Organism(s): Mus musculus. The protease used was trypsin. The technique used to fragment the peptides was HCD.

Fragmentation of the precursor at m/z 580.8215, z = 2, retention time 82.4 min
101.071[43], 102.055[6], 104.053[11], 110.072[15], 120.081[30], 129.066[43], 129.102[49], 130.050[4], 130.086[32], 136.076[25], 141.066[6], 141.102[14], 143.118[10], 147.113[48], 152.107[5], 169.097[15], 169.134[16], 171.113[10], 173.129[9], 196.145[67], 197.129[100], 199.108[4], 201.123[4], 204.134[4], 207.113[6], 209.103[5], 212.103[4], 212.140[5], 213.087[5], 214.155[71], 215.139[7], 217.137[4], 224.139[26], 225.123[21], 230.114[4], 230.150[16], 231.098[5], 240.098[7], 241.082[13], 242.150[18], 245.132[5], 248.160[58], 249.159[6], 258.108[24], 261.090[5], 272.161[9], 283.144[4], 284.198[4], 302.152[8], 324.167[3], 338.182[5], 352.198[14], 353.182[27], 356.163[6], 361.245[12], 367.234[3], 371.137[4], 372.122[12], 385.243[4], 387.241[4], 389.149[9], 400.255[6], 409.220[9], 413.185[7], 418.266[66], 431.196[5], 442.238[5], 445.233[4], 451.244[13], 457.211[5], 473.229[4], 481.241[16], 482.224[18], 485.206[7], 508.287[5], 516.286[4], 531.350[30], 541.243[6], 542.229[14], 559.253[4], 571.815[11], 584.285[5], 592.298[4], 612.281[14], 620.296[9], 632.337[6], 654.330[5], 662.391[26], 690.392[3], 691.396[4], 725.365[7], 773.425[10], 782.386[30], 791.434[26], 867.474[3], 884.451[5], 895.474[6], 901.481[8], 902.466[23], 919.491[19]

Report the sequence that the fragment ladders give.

The uncharged mass of the precursor at m/z 580.8215 (2+) is 1159.628 Da.

Here is the y series, read from the C-terminus and starting from water plus a proton (19.018):
y1 147.113: +128.095 = K
y2 248.160: +101.047 = T
y3 361.245: +113.085 = L/I
y4 418.266: +57.021 = G
y5 531.350: +113.084 = L/I
y6 662.391: +131.041 = M
y7 791.434: +129.043 = E
y8 919.491: +128.057 = Q
The last y ion falls 241.14 short of MH+, which corresponds to a gap that could be L/I + Q

The steps fix <gap 241.14>QEMLGLTK, where a mass stands for residues that they leave open. L is written for L/I.

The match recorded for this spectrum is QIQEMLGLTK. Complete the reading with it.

- QI: calculated 241.143, observed 241.14
Whole peptide: calculated 1159.627 Da, measured 1159.628.

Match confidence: 0.99
Marked peaks: 147.113 [y1], 248.160 [y2], 361.245 [y3], 418.266 [y4], 531.350 [y5], 662.391 [y6], 791.434 [y7], 919.491 [y8], 242.150 [b2], 129.102 [y1-H2O], 130.086 [y1-NH3], 230.150 [y2-H2O], 400.255 [y4-H2O], 773.425 [y7-H2O], 901.481 [y8-H2O], 902.466 [y8-NH3], 451.244 [y8-H2O^2+], 224.139 [b2-H2O], 225.123 [b2-NH3], 352.198 [b3-H2O], 353.182 [b3-NH3], 481.241 [b4-H2O], 482.224 [b4-NH3], 612.281 [b5-H2O], 725.365 [b6-H2O], 782.386 [b7-H2O], 895.474 [b8-H2O], 101.071 [a1], 214.155 [a2], 571.815 [prec-H2O^2+], 143.118 [int LG-CO], 171.113 [int LG], 197.129 [int LT-H2O], 215.139 [int LT], 217.137 [int ML-CO], 230.114 [int QE-CO], 240.098 [int QE-H2O], 245.132 [int ML], 258.108 [int QE], 261.090 [int EM], 272.161 [int GLT], 284.198 [int LGL], 302.152 [int MLG], 371.137 [int QEM-H2O], 385.243 [int LGLT], 389.149 [int QEM], 431.196 [int EMLG], 102.055 [E immonium], 104.053 [M immonium]